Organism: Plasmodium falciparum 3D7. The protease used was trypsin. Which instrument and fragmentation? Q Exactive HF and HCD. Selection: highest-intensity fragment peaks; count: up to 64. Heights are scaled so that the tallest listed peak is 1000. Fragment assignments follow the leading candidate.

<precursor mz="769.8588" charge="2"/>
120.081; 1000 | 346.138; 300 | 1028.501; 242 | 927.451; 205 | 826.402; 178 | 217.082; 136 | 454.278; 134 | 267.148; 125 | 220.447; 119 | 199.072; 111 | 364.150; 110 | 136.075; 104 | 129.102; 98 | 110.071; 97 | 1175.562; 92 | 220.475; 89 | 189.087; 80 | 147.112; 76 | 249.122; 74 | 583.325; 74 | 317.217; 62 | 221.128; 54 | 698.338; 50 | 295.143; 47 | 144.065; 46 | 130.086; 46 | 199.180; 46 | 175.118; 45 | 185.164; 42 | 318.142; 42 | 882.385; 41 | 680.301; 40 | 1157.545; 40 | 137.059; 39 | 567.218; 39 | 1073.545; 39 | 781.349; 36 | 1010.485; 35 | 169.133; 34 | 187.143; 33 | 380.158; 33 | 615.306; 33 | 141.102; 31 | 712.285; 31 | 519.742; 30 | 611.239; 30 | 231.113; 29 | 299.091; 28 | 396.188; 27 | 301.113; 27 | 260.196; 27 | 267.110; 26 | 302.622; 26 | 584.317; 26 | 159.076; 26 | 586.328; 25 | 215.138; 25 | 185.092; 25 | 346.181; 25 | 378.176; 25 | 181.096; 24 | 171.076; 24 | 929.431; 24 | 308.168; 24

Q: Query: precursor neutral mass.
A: The expression (m/z − 1.00728) × 2 evaluates to 1537.703 Da.

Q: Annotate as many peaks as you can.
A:
ion	m/z
y1 +K	147.112
y2 +L	260.196
y3 +G	317.217
y4 +H	454.278
y5 +E	583.325
y6 +D	698.338
y8 +GA	826.402
y9 +T	927.451
y10 +T	1028.501
y11 +F	1175.562
b2 +DT	217.082
b3 +F	364.150
y1-H2O	129.102
y1-NH3	130.086
y10-H2O	1010.485
y11-H2O	1157.545
b2-H2O	199.072
b3-H2O	346.138
a2	189.087
internal-TG	159.076
internal-TF-CO	221.128
internal-TF-H2O	231.113
internal-TF	249.122
internal-EH	267.110
internal-FF-CO	267.148
internal-FF	295.143
internal-TFF	396.188
immonium H	110.071
immonium F	120.081

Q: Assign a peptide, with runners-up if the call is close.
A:
* DTFFTTGADEHGLK: 0.99

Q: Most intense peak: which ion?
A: Peak at m/z 120.081, assigned immonium F: the immonium ion of phenylalanine.